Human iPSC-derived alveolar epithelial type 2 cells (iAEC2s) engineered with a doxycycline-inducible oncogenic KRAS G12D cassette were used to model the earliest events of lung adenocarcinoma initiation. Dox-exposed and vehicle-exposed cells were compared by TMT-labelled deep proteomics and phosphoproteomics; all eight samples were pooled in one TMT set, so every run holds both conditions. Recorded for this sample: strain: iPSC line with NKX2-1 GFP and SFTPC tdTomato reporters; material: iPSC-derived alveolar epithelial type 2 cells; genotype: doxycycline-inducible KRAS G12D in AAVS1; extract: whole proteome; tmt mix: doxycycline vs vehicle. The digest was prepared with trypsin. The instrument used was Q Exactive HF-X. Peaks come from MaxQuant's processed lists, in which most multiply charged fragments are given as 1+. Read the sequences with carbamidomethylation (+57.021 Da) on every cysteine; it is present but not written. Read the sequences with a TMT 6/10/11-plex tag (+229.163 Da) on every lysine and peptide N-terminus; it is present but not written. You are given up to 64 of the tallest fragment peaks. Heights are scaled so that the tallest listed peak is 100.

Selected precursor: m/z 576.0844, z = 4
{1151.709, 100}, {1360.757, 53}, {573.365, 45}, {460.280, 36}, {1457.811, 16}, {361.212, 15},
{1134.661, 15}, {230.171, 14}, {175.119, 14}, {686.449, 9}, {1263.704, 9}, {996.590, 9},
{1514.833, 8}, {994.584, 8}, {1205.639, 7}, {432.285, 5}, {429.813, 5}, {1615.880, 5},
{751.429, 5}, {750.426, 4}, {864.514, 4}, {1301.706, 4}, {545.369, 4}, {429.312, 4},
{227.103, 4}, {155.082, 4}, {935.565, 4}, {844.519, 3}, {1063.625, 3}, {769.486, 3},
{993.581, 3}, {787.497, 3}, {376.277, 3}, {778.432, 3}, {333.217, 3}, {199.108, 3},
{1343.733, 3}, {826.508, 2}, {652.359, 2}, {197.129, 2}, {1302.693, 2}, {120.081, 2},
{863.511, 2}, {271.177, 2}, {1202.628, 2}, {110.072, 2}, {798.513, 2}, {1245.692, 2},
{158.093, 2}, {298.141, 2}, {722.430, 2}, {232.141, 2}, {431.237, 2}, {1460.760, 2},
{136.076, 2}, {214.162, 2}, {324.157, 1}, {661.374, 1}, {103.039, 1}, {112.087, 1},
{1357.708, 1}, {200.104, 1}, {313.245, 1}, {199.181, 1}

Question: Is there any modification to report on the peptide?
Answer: No, there is none to report.

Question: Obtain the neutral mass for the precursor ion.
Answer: The expression (m/z − 1.00728) × 4 evaluates to 2300.308 Da.

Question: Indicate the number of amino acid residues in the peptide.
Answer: Length: 17 residues.

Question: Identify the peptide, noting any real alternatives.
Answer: MVIITGPPEAQFKAQGR
Estimated confidence: secure

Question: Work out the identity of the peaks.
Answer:
| m/z | ion |
|---|---|
| 112.087 | imm. R-NH3 |
| 120.081 | imm. F |
| 155.082 | int. GP |
| 158.093 | y1-NH3 |
| 175.119 | y1 |
| 199.108 | int. PE-CO |
| 200.104 | int. AQ |
| 227.103 | int. PE |
| 230.171 | cleaved tag |
| 232.141 | y2 |
| 298.141 | int. PEA |
| 324.157 | int. PPE |
| 333.217 | a1 |
| 361.212 | b1 |
| 431.237 | y4 |
| 432.285 | a2 |
| 460.280 | b2 |
| 545.369 | a3 |
| 573.365 | b3 |
| 686.449 | b4 |
| 769.486 | b5-H2O |
| 787.497 | b5 |
| 826.508 | b6-H2O |
| 844.519 | b6 |
| 935.565 | y6 |
| 1063.625 | y7 |
| 1134.661 | y8 |
| 1245.692 | y9-H2O |
| 1263.704 | y9 |
| 1343.733 | y10-NH3 |
| 1360.757 | y10 |
| 1457.811 | y11 |
| 1514.833 | y12 |
| 1615.880 | y13 |